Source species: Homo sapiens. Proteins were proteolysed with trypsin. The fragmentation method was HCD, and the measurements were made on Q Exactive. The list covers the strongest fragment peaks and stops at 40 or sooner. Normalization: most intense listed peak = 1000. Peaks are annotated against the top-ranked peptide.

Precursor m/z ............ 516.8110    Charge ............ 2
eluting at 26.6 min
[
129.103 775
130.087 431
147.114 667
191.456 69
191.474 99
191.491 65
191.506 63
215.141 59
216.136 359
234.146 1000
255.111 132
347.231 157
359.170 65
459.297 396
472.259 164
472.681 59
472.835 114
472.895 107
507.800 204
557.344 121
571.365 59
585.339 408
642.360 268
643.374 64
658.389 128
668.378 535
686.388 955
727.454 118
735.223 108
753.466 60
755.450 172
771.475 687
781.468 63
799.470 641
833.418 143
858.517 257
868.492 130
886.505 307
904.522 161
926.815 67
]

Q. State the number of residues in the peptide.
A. Residues: 9.

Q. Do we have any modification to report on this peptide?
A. None to report.

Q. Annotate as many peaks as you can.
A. 147.114 (y_1); 234.146 (y_2); 347.231 (y_3); 459.297 (y_8(2+)); 359.170 (b_3); 472.259 (b_4); 585.339 (b_5); 686.388 (b_6); 799.470 (b_7); 886.505 (b_8); 129.103 (y_1-H2O); 130.087 (y_1-NH3); 216.136 (y_2-H2O); 255.111 (b_2-NH3); 668.378 (b_6-H2O); 781.468 (b_7-H2O); 868.492 (b_8-H2O); 557.344 (a_5); 658.389 (a_6); 771.475 (a_7); 507.800 (p-H2O(2+)); 215.141 (int(LT))

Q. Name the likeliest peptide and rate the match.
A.
#1 DRSILTLSK [99%]

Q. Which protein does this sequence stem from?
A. Structure-specific endonuclease subunit SLX4 (SLX4, Q8IY92), residues 1085 to 1093.

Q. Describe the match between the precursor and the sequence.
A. m/z calculated: 516.8060. Resulting error: +9.6 ppm.